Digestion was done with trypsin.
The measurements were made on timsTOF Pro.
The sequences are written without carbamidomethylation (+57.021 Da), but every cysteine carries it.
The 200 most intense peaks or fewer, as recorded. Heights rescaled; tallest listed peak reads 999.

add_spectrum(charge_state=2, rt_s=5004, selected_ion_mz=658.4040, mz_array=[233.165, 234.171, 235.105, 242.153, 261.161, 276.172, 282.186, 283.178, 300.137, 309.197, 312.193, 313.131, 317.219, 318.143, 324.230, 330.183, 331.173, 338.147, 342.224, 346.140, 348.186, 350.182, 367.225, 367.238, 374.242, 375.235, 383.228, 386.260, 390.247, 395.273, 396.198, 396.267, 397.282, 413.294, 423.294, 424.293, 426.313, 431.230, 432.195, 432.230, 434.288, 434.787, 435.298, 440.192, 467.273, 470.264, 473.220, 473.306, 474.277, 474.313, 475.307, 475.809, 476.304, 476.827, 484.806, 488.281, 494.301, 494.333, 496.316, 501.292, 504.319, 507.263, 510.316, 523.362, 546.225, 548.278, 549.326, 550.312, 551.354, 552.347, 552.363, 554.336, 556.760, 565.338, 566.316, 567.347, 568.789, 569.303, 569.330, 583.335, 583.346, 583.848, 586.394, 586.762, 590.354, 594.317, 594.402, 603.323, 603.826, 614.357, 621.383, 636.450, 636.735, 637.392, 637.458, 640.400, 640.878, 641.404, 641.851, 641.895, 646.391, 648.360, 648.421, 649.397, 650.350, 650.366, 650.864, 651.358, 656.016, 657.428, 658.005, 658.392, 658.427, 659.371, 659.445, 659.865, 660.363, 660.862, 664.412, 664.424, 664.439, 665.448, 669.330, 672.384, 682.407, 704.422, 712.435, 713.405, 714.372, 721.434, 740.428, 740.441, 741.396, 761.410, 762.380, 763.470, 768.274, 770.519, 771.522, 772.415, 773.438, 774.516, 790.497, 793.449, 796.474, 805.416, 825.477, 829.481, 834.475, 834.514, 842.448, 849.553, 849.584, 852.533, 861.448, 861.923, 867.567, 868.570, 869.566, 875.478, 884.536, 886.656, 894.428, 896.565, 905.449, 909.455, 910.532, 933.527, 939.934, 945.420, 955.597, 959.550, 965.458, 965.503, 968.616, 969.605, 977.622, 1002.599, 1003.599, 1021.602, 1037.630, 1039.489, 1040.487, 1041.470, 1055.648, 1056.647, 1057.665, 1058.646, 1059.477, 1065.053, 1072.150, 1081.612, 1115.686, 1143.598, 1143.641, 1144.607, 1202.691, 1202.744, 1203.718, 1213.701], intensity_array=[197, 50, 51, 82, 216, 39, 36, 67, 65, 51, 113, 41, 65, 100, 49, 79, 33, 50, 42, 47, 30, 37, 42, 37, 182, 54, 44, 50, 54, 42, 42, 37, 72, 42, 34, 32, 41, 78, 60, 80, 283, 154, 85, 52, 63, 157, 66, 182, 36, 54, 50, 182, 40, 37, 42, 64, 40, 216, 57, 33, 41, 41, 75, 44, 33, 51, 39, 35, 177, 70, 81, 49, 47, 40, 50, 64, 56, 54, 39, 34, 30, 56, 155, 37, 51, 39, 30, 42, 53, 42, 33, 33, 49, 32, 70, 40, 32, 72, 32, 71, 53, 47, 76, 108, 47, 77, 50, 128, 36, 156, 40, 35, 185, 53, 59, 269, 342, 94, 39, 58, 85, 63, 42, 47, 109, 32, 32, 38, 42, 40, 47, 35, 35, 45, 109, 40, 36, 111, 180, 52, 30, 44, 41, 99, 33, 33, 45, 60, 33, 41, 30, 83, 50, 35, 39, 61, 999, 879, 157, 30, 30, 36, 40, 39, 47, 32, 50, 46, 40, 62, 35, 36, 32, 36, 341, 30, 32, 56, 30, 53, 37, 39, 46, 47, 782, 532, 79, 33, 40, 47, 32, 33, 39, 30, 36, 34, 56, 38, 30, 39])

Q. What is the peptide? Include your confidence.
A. IFSTPLALVGLGK
Est. probability: 99%

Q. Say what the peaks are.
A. 233.165 = a2, 261.161 = b2, 312.193 = int. TPL, 317.219 = y3, 330.183 = b3-H2O, 374.242 = y4, 383.228 = int. TPLA, 397.282 = int. LALV, 431.230 = b4-H2O, 434.288 = y9++, 434.787 = y9++ isotope, 473.306 = y5, 474.313 = y5 isotope, 475.809 = y10-H2O++, 476.304 = y10-NH3++, 484.806 = y10++, 494.333 = int. PLALV, 551.354 = int. PLALVG, 552.363 = int. PLALVG isotope, 586.394 = y6, 640.400 = y7-NH3, 649.397 = p-H2O++, 770.519 = y8, 825.477 = b8-H2O, 867.567 = y9, 868.570 = y9 isotope, 869.566 = y9 2nd isotope, 968.616 = y10, 1037.630 = y11-H2O, 1055.648 = y11, 1056.647 = y11 isotope